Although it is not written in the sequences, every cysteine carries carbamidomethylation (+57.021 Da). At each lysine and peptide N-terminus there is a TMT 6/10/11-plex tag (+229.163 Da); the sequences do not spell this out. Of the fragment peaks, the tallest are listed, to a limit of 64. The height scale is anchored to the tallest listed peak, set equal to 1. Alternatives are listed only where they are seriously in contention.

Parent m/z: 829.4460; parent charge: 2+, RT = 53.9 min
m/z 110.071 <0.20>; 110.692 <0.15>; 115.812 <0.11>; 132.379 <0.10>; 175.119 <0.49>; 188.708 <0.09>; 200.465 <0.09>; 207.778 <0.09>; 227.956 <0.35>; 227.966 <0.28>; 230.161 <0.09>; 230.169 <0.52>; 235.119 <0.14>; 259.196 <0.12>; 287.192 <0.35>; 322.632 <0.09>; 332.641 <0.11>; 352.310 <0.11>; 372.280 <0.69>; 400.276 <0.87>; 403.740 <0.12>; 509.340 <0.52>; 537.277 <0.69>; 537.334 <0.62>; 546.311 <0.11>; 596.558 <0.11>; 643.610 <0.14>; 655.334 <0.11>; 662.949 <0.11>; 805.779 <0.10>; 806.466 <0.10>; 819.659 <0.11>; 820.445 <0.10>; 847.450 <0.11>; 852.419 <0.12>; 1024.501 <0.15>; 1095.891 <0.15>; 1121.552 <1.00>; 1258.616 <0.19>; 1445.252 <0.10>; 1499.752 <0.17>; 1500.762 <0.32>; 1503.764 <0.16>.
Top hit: GLHPTAISDSFQR (prob. 99%)
Calculated monoisotopic mass: 1656.8787 Da
Precursor error: -0.7 ppm
Explained intensity: 67%
Backbone bonds with an ion: 7 of 12
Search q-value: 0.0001
Organism: Drosophila melanogaster
Peak identities: y10 = 1121.552, b2 = 400.276, a2 = 372.280, y4 = 537.277, b3 = 537.334, a3 = 509.340, tag ion = 230.169, y1 = 175.119, b1 = 287.192, H immonium = 110.071, y11 = 1258.616, y9 = 1024.501, internal HP = 235.119, y7 = 852.419, b6²⁺ = 403.740, a1 = 259.196, parent-H2O²⁺ = 820.445, b6 = 806.466

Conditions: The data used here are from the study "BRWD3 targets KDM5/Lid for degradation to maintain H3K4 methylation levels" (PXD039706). The sample was obtained from Drosophila melanogaster. Sample conditions: material: embryos; time: 18-24 h after egg laying; extract: anti-HA immunoprecipitation; mixed conditions: BRWD3-HA IP and Oregon-R control IP, 3 replicates each. Proteolytic enzyme: trypsin. Which instrument and fragmentation? Orbitrap Fusion and HCD.